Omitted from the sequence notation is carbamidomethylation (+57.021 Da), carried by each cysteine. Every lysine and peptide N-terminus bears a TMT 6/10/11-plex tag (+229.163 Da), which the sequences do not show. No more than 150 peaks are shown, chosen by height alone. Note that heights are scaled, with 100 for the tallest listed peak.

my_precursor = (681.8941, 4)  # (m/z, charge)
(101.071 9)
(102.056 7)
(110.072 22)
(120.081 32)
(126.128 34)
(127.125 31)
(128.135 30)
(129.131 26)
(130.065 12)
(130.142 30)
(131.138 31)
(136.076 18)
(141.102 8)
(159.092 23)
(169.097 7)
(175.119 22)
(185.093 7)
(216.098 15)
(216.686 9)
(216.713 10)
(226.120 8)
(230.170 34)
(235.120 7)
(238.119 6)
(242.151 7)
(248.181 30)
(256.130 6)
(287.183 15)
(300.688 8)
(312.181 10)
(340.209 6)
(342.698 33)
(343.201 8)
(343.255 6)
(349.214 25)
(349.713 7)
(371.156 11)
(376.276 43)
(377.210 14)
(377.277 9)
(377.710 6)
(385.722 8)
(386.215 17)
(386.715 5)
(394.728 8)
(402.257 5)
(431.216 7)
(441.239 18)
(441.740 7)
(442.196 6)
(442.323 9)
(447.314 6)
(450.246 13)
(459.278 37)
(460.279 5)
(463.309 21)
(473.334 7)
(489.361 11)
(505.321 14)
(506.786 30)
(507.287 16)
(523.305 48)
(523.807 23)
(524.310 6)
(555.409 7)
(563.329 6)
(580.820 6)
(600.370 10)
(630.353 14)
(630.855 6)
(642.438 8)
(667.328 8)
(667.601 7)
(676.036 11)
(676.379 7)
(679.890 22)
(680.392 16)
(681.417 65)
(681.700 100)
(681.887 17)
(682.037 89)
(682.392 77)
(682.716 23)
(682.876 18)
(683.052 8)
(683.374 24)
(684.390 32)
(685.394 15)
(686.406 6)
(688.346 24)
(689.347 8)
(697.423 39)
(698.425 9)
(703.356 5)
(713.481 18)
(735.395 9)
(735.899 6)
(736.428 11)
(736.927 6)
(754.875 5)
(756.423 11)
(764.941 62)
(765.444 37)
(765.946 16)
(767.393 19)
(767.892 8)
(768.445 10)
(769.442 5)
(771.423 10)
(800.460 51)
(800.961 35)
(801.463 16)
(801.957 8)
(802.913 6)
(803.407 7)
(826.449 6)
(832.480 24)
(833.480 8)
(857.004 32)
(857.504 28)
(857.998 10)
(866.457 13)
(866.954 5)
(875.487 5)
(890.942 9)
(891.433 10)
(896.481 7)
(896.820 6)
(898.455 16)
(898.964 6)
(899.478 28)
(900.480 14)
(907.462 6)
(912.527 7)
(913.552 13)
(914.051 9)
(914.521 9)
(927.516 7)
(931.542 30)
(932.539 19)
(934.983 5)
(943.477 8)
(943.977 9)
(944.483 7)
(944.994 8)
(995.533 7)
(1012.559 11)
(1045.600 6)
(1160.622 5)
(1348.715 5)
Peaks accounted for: 101.07 (imm Q), 126.13 (reporter), 127.13 (reporter), 128.14 (reporter), 129.13 (reporter), 130.14 (reporter), 131.14 (reporter), 175.12 (y1+), 226.12 (AGP internal), 230.17 (whole tag), 242.15 (LAG internal), 402.26 (b2+), 459.28 (b3+), 460.28 (b3+ isotope), 523.31 (y7++), 523.81 (y7++ isotope), 524.31 (y7++ 2nd isotope), 580.82 (y8++), 630.35 (y9++), 630.86 (y9++ isotope), 679.89 (y10++), 680.39 (y10++ isotope), 684.39 (b5+), 685.39 (b5+ isotope), 688.35 (y6+), 689.35 (y6+ isotope), 736.43 (y11++), 736.93 (y11++ isotope), 756.42 (y12-NH3++), 764.94 (y12++), 765.44 (y12++ isotope), 765.95 (y12++ 2nd isotope), 771.42 (b6+), 800.46 (y13++), 800.96 (y13++ isotope), 801.46 (y13++ 2nd isotope), 857.00 (y14++), 857.50 (y14++ isotope), 858.00 (y14++ 2nd isotope), 899.48 (b7+), 900.48 (b7+ isotope), 913.55 (y15++), 914.05 (y15++ isotope), 995.53 (b8-NH3+), 1012.56 (b8+), 1045.60 (y7+), 1160.62 (y8+)
Call: TAGPQSQLLAGIVVDKPPSTMR, probability 99%
Molecular formula: C114[13C]8H208N30[15N]2O35S; Theoretical neutral mass: 2723.5410 Da; Precursor mass error: +2.3 ppm; Matched intensity: 39%; From protein: Gamma-adducin (Add3, Q62847); Protein positions: 518-539; Measured neutral mass: 2723.547 Da

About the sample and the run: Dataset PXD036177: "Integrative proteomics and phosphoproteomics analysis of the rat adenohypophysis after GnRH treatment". Species of origin: Rattus norvegicus. The sample: material: adenohypophysis; multiplexed conditions: negative control and GnRH (gonadorelin) treated. Proteins were proteolysed with trypsin. Instrument = Q Exactive HF; fragmentation = HCD.